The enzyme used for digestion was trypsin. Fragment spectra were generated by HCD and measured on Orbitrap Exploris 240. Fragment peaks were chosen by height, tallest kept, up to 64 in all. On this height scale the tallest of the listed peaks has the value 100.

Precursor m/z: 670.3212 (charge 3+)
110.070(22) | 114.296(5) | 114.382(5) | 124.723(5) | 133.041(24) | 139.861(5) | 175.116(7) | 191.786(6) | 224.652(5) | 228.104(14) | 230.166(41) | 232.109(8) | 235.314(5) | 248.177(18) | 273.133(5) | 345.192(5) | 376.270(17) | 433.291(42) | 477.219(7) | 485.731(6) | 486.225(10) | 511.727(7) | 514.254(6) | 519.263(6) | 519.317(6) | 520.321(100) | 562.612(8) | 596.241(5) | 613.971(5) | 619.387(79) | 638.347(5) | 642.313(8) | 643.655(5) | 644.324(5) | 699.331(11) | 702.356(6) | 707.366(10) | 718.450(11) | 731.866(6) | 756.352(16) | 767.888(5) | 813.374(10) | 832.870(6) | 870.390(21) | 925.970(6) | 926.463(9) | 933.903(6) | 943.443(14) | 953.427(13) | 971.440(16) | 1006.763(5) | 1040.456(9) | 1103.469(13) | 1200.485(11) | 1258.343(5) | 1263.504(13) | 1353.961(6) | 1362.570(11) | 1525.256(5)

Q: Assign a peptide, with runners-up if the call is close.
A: LRDEAGGGGGTC(cam)C(cam)VVSGK(tmt) (confidence 99%)

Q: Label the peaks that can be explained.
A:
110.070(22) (unknown) | 114.296(5) (unknown) | 114.382(5) (unknown) | 124.723(5) (unknown) | 133.041(24) (immonium C(cam)) | 139.861(5) (unknown) | 175.116(7) (unknown) | 191.786(6) (unknown) | 224.652(5) (unknown) | 228.104(14) (unknown) | 230.166(41) (cleaved tag) | 232.109(8) (unknown) | 235.314(5) (unknown) | 248.177(18) (unknown) | 273.133(5) (unknown) | 345.192(5) (unknown) | 376.270(17) (y1) | 433.291(42) (y2) | 477.219(7) (b11-H2O++) | 485.731(6) (unknown) | 486.225(10) (b11++) | 511.727(7) (unknown) | 514.254(6) (b4) | 519.263(6) (unknown) | 519.317(6) (unknown) | 520.321(100) (y3) | 562.612(8) (unknown) | 596.241(5) (unknown) | 613.971(5) (unknown) | 619.387(79) (y4) | 638.347(5) (unknown) | 642.313(8) (b6) | 643.655(5) (unknown) | 644.324(5) (unknown) | 699.331(11) (b7) | 702.356(6) (unknown) | 707.366(10) (unknown) | 718.450(11) (y5) | 731.866(6) (unknown) | 756.352(16) (b8) | 767.888(5) (unknown) | 813.374(10) (b9) | 832.870(6) (unknown) | 870.390(21) (b10) | 925.970(6) (unknown) | 926.463(9) (unknown) | 933.903(6) (unknown) | 943.443(14) (a11) | 953.427(13) (b11-H2O) | 971.440(16) (b11) | 1006.763(5) (unknown) | 1040.456(9) (unknown) | 1103.469(13) (unknown) | 1200.485(11) (unknown) | 1258.343(5) (unknown) | 1263.504(13) (unknown) | 1353.961(6) (unknown) | 1362.570(11) (unknown) | 1525.256(5) (unknown)

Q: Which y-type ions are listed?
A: y1, y2, y3, y4 and y5.

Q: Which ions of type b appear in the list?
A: b4, b6, b7, b8, b9, b10 and b11.

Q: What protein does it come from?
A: Membrane-associated guanylate kinase, WW and PDZ domain-containing protein 3 (Magi3, Q9EQJ9), residues 48 to 65.